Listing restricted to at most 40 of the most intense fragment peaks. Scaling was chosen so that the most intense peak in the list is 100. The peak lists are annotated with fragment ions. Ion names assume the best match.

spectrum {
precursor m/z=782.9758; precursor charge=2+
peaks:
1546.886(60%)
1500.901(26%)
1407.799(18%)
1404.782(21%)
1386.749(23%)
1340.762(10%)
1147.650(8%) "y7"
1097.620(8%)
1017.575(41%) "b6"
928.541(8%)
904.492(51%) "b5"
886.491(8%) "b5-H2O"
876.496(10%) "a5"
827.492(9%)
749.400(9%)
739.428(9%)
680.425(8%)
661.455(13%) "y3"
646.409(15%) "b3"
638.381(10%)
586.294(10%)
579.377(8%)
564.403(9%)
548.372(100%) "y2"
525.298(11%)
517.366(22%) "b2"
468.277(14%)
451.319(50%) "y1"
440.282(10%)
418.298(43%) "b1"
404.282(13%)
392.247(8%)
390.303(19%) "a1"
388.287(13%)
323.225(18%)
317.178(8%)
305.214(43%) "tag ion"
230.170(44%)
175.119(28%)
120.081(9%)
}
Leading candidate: (tmtpro)-LVEEELPK(tmtpro) 99%
Theoretical neutral mass: 1563.9369 Da | Mass error: +0.1 ppm | Explained intensity: 50% | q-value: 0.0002 | Protein's organism: Mus musculus | Neutral mass: 1563.937 Da | Order taken from the database: none

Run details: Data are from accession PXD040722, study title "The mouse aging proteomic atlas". Sample species: Mus musculus. Digest: trypsin. Instrument used: Orbitrap Fusion Lumos.